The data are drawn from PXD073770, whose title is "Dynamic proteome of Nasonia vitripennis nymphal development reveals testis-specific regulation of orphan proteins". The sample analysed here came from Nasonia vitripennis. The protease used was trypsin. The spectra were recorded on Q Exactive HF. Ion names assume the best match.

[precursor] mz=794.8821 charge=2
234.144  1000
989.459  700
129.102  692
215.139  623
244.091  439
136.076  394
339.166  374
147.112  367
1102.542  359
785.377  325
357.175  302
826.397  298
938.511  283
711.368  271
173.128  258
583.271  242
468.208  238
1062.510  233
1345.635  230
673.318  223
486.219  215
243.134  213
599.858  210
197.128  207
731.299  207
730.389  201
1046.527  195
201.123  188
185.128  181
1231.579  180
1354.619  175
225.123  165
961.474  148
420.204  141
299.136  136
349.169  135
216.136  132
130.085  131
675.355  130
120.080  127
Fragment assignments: 147.112: y1, 234.144: y2, 349.169: y3, 420.204: y4, 583.271: y5, 711.368: y6, 826.397: y7, 989.459: y8, 1102.542: y9, 1231.579: y10, 1345.635: y11, 673.318: y11^2, 243.134: b2, 357.175: b3, 486.219: b4, 1354.619: b11, 129.102: y1-H2O, 130.085: y1-NH3, 216.136: y2-H2O, 225.123: b2-H2O, 339.166: b3-H2O, 468.208: b4-H2O, 215.139: a2, 785.377: precursor-H2O^2, 244.091: internal-NE, 136.076: Y immonium
Assignment: ELNELYDKYADSK selected as M+1
Certainty: strong, 90%
PTMs: none
Chemical formula: C70H106N16O26
Monoisotopic mass: 1586.7464 Da